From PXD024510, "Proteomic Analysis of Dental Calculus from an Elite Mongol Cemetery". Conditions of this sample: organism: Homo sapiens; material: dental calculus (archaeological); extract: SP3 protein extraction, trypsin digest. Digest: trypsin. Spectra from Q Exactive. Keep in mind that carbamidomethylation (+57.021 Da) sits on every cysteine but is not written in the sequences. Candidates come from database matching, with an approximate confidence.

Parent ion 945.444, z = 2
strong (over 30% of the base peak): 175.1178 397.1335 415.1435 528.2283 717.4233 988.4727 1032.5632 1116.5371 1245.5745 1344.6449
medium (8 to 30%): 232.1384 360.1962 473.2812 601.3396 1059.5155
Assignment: DDTTIVEGAGSQDQIQGR
Conf.: 0.99
Alternatives: -
Formula: C75H124N24O33
Theoretical neutral mass: 1888.8763 Da
Share of listed intensity explained: 82%
Cleavages seen: 10 of 17
Order not fixed by the main ion series: D1-I5, G10-D13
Peaks accounted for: 175.1178 [y1] | 232.1384 [y2] | 360.1962 [y3] | 415.1435 [b4-H2O] | 473.2812 [y4] | 528.2283 [b5-H2O] | 601.3396 [y5] | 988.4727 [y9] | 1059.5155 [y10] | 1116.5371 [y11] | 1245.5745 [y12] | 1344.6449 [y13]